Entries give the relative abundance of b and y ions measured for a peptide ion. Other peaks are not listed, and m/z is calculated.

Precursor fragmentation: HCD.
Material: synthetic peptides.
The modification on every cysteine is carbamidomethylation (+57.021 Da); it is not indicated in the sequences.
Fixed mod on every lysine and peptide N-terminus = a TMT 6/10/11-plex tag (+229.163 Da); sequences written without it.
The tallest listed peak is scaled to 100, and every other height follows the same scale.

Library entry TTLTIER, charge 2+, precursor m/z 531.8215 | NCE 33
175.119 [100] <y1>
304.162 [4] <y2>
331.218 [11] <b1>
417.246 [3] <y3>
432.266 [9] <b2>
518.293 [5] <y4>
545.350 [20] <b3>
631.377 [6] <y5>
646.397 [48] <b4>
732.425 [12] <y6>
759.481 [26] <b5>
888.524 [36] <b6>

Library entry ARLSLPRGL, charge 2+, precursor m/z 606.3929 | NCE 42
132.102 [62] <y1>
189.123 [21] <y2>
301.207 [45] <b1>
329.216 [29] <b4^2+>
385.758 [27] <b5^2+>
434.284 [27] <b6^2+>
442.277 [52] <y4>
456.293 [7] <y8^2+>
457.308 [34] <b2>
512.335 [100] <b7^2+>
540.846 [38] <b8^2+>
555.361 [18] <y5>
570.393 [5] <b3>
642.393 [52] <y6>
657.424 [25] <b4>
755.477 [52] <y7>
770.509 [32] <b5>
867.561 [12] <b6>

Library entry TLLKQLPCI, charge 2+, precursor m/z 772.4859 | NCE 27
292.133 [3] <y2>
331.218 [6] <b1>
389.185 [47] <y3>
444.302 [4] <b2>
457.826 [3] <b4^2+>
502.269 [3] <y4>
521.855 [18] <b5^2+>
557.386 [5] <b3>
578.397 [100] <b6^2+>
626.923 [6] <b7^2+>
630.328 [2] <y5>
706.939 [22] <b8^2+>
914.644 [5] <b4>
987.586 [3] <y6>
1042.703 [7] <b5>
1100.670 [3] <y7>
1155.786 [28] <b6>
1213.754 [3] <y8>

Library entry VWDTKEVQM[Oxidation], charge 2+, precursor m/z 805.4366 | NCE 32
329.239 [62] <b1>
515.318 [15] <b2>
544.829 [15] <b5^2+>
609.350 [77] <b6^2+>
630.345 [85] <b3>
658.884 [85] <b7^2+>
722.914 [100] <b8^2+>
980.528 [23] <y6>
1281.635 [15] <y8>